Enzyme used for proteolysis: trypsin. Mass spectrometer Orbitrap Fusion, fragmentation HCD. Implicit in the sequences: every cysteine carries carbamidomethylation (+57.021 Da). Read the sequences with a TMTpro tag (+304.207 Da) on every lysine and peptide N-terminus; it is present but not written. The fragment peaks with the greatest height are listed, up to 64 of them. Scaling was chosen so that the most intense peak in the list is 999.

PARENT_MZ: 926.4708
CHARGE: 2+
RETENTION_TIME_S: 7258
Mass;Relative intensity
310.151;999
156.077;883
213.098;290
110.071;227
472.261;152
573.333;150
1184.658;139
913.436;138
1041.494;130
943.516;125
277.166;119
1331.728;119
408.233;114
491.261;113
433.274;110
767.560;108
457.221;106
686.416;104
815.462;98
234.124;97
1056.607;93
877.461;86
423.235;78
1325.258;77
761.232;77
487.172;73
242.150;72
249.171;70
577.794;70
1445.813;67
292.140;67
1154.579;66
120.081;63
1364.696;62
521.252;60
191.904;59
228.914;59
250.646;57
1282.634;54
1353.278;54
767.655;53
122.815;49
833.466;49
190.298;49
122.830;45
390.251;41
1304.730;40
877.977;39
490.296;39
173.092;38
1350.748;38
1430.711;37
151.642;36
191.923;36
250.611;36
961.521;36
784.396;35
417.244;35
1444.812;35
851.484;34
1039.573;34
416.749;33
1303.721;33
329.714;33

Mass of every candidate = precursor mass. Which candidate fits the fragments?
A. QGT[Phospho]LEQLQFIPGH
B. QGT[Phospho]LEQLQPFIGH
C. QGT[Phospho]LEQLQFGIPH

QGT[Phospho]LEQLQFIPGH (A). Totals of matched b and y ions: 11 for A, 9 for B and 9 for C.

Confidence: very high
Fragment annotation: 156.077: y1; 213.098: y2; 310.151: y3; 423.235: y4; 433.274: b1; 490.296: b2; 784.396: b4; 913.436: b5; 1041.494: b6; 1154.579: b7; 1282.634: b8; 292.140: y3-H2O; 573.333: b3-H3PO4; 686.416: b4-H3PO4; 815.462: b5-H3PO4; 943.516: b6-H3PO4; 1056.607: b7-H3PO4; 1184.658: b8-H3PO4; 1331.728: b9-H3PO4; 1444.812: b10-H3PO4; 242.150: QL internal; 110.071: H immonium; 120.081: F immonium